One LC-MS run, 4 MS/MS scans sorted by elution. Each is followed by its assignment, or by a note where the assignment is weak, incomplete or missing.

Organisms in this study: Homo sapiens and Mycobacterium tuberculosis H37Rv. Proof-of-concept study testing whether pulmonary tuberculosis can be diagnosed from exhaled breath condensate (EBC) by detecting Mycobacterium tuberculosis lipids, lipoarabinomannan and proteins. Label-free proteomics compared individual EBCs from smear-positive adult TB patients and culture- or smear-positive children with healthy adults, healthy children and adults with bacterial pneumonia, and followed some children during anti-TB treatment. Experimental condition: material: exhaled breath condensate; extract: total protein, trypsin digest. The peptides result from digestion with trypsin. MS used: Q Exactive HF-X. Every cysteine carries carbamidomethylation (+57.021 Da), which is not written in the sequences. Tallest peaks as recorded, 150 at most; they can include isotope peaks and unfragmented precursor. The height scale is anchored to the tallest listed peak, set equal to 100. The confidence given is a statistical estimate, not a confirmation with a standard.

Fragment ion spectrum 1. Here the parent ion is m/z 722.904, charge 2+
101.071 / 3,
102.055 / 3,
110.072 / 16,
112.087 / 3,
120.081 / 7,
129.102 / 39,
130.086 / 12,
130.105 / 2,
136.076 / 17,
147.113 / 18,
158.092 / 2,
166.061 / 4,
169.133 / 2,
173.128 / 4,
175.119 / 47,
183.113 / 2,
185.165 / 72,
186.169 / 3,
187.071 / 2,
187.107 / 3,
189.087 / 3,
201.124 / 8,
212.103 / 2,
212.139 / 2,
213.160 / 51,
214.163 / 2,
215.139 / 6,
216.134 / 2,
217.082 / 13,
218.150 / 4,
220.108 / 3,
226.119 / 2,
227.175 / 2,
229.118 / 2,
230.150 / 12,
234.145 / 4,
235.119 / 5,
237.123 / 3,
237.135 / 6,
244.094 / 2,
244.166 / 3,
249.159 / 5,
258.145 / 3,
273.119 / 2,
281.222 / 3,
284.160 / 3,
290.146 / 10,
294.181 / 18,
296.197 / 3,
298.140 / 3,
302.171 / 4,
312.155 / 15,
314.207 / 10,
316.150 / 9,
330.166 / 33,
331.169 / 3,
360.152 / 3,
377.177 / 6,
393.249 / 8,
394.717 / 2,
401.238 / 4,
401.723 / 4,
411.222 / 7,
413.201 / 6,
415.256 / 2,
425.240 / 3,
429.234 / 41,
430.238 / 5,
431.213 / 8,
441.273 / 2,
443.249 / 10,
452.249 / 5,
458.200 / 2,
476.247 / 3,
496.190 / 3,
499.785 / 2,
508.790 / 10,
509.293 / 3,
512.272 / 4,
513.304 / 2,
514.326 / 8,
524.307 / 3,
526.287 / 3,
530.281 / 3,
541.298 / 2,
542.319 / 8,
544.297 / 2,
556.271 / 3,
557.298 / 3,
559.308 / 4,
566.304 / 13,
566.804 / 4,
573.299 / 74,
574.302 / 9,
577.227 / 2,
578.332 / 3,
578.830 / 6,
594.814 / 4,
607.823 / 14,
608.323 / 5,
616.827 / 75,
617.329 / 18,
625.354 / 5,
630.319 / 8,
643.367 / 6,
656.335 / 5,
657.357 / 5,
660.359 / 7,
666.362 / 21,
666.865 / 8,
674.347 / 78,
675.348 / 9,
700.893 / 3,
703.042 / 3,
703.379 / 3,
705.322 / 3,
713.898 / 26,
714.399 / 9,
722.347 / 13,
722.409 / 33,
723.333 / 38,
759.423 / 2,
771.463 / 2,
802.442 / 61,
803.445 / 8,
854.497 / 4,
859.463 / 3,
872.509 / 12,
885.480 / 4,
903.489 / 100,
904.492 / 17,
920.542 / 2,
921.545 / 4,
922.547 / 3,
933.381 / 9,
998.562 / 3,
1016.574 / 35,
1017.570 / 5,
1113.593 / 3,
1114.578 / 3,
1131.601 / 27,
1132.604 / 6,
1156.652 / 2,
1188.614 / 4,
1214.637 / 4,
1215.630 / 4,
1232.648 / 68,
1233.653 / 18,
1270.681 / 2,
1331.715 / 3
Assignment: LLSDLK(ac)KEAETR - 35%; or something unlisted - 65%
Precursor neutral mass: 1443.793 Da
Annotated peaks: 903.489 y7; 175.119 y1; 429.234 b4; 1016.574 y8; 1131.601 y9; 713.898 prec-H2O^2; 666.362 y11^2; 904.492 y7+i; 566.304 y9^2; 314.207 b3; 508.790 y8^2; 316.150 LSD internal; 714.399 prec-H2O^2+i; 666.865 y11^2+i; 542.319 b5; 514.326 a5; 411.222 b4-H2O; 1132.604 y9+i; 1017.570 y8+i; 657.357 y11-H2O^2; 430.238 b4+i; 452.249 y7^2; 401.238 a4; 566.804 y9^2+i; 885.480 y7-H2O; 102.055 immonium E; 557.298 y9-H2O^2; 112.087 immonium R-NH3; 296.197 b3-H2O; 476.247 y4; 298.140 LSD-H2O internal; 524.307 b5-H2O; 998.562 y8-H2O; 1113.593 y9-H2O; 1114.578 y9-NH3; 1331.715 y11; 509.293 y8^2+i; 499.785 y8-H2O^2; 227.175 b2; 158.092 y1-NH3; 1270.681 b11

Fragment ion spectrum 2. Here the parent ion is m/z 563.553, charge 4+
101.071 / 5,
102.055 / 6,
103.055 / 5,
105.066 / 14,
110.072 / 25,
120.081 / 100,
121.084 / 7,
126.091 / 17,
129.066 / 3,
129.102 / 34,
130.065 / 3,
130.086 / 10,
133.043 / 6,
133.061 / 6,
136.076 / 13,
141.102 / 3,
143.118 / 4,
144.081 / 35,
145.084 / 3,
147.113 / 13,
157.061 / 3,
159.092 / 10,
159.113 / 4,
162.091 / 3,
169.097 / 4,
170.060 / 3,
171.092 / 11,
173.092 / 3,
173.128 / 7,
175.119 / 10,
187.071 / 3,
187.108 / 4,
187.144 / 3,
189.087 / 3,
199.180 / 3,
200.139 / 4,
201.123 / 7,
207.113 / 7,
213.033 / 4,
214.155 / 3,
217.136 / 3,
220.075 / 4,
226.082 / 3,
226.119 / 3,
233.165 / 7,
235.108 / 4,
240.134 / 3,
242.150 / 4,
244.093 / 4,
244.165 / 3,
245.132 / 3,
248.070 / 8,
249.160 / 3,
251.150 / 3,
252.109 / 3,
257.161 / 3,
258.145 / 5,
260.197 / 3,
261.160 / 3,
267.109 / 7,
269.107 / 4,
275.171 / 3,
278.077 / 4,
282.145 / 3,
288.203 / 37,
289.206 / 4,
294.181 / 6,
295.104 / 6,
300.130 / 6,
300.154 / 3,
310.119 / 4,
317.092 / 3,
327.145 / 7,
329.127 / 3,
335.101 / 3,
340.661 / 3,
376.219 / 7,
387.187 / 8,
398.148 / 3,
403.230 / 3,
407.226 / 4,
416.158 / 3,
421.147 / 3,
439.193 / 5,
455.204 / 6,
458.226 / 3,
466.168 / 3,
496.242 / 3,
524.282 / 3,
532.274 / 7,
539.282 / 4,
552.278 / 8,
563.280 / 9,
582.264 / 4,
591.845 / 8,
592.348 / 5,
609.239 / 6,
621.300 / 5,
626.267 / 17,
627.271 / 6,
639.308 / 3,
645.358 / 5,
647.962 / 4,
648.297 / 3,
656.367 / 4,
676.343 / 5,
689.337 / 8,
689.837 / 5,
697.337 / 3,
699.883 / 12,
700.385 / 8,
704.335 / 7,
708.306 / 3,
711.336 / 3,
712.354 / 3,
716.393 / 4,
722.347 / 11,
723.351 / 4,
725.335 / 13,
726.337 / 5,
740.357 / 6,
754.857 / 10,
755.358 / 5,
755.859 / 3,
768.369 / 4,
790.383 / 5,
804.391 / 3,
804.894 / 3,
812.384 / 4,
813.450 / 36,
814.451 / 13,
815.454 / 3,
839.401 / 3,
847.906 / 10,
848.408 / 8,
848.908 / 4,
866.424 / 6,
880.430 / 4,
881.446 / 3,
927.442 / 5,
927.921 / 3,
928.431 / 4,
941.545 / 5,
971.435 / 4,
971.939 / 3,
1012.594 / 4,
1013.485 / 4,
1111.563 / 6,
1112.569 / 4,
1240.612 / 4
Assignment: ATEHLSTLSEK(ac)AKPALEDLR - 85%; or something unlisted - 15%
Mods: acetylation on K11 | Bonds covered: 16 of 19 | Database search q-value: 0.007 | Precursor neutral mass: 2250.183 Da
Annotated peaks: 288.203 y2; 813.450 y7; 110.072 immonium H; 126.091 immonium K(ac)-NH3; 814.451 y7+i; 699.883 y12^2; 722.347 b7-H2O; 175.119 y1; 591.845 y10^2; 387.187 SEK(ac) internal; 552.278 b5; 700.385 y12^2+i; 532.274 y4; 102.055 immonium E; 740.357 b7; 645.358 y5; 621.300 b6-H2O; 592.348 y10^2+i; 941.545 y8; 439.193 b4; 407.226 y7^2; 289.206 y2+i; 716.393 y6; 723.351 b7-H2O+i; 143.118 immonium K(ac); 656.367 y11^2; 173.092 b2; 639.308 b6; 524.282 a5; 458.226 SEK(ac)A internal; 403.230 y3; 815.454 y7+2i

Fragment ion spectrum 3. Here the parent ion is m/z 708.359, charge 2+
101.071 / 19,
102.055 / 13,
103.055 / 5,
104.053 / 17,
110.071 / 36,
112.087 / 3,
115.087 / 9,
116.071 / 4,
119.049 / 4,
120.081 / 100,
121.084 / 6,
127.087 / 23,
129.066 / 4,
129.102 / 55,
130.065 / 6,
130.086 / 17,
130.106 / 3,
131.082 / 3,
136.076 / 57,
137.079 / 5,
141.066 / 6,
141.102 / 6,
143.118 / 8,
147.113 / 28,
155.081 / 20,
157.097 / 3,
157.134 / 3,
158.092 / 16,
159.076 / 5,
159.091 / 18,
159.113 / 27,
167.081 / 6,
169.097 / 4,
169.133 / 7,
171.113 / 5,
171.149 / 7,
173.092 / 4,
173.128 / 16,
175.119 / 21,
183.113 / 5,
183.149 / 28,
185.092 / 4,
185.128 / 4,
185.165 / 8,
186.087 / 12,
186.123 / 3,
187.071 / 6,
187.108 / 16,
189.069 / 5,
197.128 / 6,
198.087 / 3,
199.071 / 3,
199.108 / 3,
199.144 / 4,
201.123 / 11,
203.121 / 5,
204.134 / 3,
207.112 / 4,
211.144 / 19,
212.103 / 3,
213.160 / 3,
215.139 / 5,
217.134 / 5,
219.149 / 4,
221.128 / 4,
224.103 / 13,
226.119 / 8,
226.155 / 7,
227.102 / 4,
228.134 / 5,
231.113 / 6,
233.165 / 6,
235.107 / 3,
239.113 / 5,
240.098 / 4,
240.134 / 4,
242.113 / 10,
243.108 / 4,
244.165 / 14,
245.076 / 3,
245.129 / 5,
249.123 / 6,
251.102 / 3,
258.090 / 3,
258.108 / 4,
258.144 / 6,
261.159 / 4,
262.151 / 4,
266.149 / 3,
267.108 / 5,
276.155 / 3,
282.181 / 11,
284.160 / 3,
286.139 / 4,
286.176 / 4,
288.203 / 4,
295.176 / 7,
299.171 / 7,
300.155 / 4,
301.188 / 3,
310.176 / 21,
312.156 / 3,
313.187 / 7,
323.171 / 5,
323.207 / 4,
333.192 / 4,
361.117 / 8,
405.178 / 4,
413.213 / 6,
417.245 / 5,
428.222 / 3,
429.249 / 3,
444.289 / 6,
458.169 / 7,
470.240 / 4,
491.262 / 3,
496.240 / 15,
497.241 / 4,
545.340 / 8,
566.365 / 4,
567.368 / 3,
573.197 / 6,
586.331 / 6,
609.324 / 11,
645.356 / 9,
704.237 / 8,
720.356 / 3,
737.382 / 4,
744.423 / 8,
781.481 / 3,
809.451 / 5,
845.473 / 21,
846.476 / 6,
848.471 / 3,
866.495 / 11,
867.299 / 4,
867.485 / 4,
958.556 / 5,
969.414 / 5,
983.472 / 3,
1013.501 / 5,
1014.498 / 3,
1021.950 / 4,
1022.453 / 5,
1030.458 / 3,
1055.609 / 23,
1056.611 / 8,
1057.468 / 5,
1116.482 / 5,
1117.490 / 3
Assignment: MGGDPITVIDEIR - 90%
Mods: none | Bonds covered: 9 of 12 | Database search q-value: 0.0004 | Precursor neutral mass: 1414.703 Da | Specificity: one end was not made by the enzyme
Annotated peaks: 1055.609 y9; 845.473 y7; 175.119 y1; 104.053 immonium M; 158.092 y1-NH3; 102.055 immonium E; 645.356 y5; 361.117 b4; 1056.611 y9+i; 744.423 y6; 458.169 b5; 846.476 y7+i; 958.556 y8; 417.245 y3; 189.069 b2; 288.203 y2; 112.087 immonium R-NH3

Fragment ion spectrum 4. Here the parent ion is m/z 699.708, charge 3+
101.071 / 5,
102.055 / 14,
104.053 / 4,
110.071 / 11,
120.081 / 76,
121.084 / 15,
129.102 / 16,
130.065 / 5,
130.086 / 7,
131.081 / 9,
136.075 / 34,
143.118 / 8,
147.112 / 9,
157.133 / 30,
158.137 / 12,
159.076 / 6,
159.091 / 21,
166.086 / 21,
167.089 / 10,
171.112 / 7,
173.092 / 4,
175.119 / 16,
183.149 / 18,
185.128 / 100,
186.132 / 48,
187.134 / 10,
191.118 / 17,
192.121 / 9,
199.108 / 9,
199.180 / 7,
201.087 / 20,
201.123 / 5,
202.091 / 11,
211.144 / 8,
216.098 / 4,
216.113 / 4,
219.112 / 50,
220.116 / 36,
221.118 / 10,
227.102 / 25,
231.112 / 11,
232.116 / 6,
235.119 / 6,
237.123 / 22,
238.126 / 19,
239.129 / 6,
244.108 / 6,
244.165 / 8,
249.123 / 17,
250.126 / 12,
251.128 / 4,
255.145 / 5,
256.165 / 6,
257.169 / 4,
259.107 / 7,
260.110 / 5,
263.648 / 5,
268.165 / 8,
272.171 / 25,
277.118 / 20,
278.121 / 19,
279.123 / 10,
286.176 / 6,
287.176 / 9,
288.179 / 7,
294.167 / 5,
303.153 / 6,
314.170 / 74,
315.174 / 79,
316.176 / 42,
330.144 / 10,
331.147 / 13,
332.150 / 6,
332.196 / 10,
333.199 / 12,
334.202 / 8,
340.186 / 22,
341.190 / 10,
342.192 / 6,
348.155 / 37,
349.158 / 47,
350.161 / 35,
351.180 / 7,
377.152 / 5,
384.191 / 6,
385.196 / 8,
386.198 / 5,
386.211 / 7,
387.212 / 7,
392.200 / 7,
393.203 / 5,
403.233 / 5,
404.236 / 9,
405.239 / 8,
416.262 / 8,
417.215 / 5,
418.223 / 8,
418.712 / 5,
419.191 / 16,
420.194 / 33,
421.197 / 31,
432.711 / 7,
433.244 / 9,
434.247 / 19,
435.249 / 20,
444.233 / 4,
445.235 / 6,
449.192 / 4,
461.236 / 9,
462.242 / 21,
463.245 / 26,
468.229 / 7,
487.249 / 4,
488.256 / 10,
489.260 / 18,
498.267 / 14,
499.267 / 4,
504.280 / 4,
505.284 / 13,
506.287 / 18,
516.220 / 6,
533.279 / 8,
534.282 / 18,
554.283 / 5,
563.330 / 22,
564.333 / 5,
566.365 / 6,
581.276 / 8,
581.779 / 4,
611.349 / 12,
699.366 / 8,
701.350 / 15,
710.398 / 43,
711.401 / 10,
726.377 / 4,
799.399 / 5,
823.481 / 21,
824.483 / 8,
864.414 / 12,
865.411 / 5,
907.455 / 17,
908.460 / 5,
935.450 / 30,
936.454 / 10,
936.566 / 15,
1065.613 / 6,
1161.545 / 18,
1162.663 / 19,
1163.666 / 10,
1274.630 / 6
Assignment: RHPYFYAPELLFFAK(ac)R - 90%
Mods: acetylation on K15 | Bonds covered: 12 of 15 | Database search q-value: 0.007 | Precursor neutral mass: 2096.102 Da
Annotated peaks: 120.081 immonium F; 710.398 y5; 136.075 immonium Y; 935.450 b7; 340.186 PEL internal; 563.330 y4; 823.481 y6; 1162.663 y9; 1161.545 b9; 907.455 a7; 175.119 y1; 701.350 b5; 936.566 y7; 121.084 immonium F+i; 102.055 immonium E; 864.414 b6; 110.071 immonium H; 936.454 b7+i; 711.401 y5+i; 341.190 PEL internal+i; 1163.666 y9+i; 581.276 b9^2; 143.118 immonium K(ac); 416.262 y3; 824.483 y6+i; 468.229 b7^2; 351.180 b5^2; 432.711 b6^2; 1274.630 b10; 1065.613 y8; 908.460 a7+i; 564.333 y4+i; 865.411 b6+i; 554.283 b4; 294.167 b2; 581.779 b9^2+i